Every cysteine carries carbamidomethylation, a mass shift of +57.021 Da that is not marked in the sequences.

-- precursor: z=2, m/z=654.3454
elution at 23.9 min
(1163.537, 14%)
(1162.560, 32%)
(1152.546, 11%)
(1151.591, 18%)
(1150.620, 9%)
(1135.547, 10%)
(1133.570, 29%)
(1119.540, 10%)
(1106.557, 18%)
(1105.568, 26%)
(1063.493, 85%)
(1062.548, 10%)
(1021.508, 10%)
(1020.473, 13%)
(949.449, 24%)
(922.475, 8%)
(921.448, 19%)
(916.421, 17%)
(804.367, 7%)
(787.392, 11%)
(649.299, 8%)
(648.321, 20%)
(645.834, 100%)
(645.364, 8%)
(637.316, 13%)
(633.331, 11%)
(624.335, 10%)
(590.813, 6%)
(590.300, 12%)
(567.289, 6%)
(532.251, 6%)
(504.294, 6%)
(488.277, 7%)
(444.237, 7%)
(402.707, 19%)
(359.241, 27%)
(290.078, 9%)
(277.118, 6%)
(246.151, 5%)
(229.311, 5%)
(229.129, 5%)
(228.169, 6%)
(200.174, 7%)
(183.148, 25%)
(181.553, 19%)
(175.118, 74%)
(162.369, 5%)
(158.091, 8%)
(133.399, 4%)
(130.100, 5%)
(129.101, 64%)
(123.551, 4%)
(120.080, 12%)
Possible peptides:
#1 KVFERCELAR [firm, 99%]
Mods: only the fixed ones; Precursor mass error: -4.1 ppm; Explained intensity: 59%; Bond coverage: 8 of 9; Neutral mass: 1306.676 Da; Order taken from the database: F3-E4
Identified fragments: 645.834 [precursor-NH3++], 1063.493 [y8-NH3], 175.118 [y1], 1162.560 [y9-NH3], 1133.570 [b9], 359.241 [y3], 949.449 [b7], 648.321 [y5], 402.707 [y6++], 916.421 [y7-NH3], 120.080 [imm. F], 590.300 [y9++], 787.392 [y6-NH3], 1062.548 [b8], 290.078 [int CE], 158.091 [y1-NH3], 488.277 [y4], 200.174 [a2], 567.289 [b9++], 532.251 [y8-NH3++], 228.169 [b2], 277.118 [int FE], 246.151 [y2], 229.129 [y2-NH3]

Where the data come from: The sample material stems from Homo sapiens. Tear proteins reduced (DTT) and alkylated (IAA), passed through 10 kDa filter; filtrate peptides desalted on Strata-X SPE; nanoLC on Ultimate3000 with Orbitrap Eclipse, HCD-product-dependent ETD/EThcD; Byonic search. The sample: material: tear fluid; extract: endogenous peptides (10 kDa filtrate). These peptides were analyzed without prior protease digestion. Mass spectrometer: Orbitrap Eclipse. Fragmentation method: HCD.